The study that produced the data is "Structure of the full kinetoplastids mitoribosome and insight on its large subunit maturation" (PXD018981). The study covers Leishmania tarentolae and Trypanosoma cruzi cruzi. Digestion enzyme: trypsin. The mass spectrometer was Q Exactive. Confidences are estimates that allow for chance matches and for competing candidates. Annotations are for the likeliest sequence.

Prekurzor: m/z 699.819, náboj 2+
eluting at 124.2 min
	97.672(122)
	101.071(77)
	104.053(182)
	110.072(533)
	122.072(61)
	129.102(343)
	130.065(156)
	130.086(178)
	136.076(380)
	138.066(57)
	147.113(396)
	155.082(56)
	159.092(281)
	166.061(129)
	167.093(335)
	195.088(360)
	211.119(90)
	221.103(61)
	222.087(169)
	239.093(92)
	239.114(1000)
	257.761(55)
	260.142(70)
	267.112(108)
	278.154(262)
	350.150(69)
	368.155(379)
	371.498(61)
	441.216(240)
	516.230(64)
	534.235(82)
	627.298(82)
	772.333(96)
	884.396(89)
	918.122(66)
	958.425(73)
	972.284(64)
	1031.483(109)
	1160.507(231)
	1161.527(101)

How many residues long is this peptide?
Residues: 10.

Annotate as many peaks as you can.
239.11: b2 | 110.07: immonium H | 147.11: y1 | 136.08: immonium Y | 368.16: b3 | 129.10: y1-H2O | 159.09: immonium W | 278.15: y2 | 441.22: y3 | 1160.51: y8 | 104.05: immonium M | 130.09: y1-NH3 | 1031.48: y7 | 772.33: b6 | 211.12: a2 | 884.40: y6 | 627.30: y4 | 534.24: int(EFWA) | 958.43: b7 | 260.14: y2-H2O | 350.15: b3-H2O | 221.10: b2-H2O

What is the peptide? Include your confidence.
THEFWAWYMK (secure)

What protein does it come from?
Uncharacterized protein (LtaPh_2807600, A0A640KKH6, Leishmania tarentolae), residues 145 to 154.

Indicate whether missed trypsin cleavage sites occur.
No missed cleavages.

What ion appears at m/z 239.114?
Ion: b2. m/z: 239.114. Corresponds to the first 2 residues (TH), charge 1+.

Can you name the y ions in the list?
y1, y2, y3, y4, y6, y7 and y8.